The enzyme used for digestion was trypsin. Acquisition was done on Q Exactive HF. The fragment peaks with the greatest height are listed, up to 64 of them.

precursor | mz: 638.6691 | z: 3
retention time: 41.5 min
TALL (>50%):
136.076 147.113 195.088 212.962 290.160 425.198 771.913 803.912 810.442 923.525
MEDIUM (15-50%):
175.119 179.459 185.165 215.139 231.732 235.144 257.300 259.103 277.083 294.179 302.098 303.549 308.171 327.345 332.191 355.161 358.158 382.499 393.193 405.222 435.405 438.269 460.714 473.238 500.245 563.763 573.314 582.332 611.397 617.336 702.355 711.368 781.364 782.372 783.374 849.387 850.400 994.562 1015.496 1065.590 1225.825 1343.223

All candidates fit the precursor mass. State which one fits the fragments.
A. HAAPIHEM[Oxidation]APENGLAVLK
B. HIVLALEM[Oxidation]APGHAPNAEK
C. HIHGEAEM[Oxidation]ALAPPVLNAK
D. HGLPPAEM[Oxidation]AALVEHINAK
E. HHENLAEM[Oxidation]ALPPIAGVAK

HGLPPAEM[Oxidation]AALVEHINAK, labeled D. Count the b and y ions that match: 1 for A, 1 for B, 2 for C, 17 for D and 1 for E.

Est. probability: 99%
Peak labels: y1 = 147.113, y3 = 332.191, y5 = 582.332, y6 = 711.368, y7 = 810.442, y8 = 923.525, y9 = 994.562, y10 = 1065.590, y15^2 = 803.912, b2 = 195.088, b3 = 308.171, b4 = 405.222, b6 = 573.314, b7 = 702.355, b8 = 849.387, b8^2 = 425.198, b9^2 = 460.714, y15-CH4SO^2 = 771.913, b3-H2O = 290.160, parent-CH4SO^3 = 617.336, int EM[Oxidation] = 277.083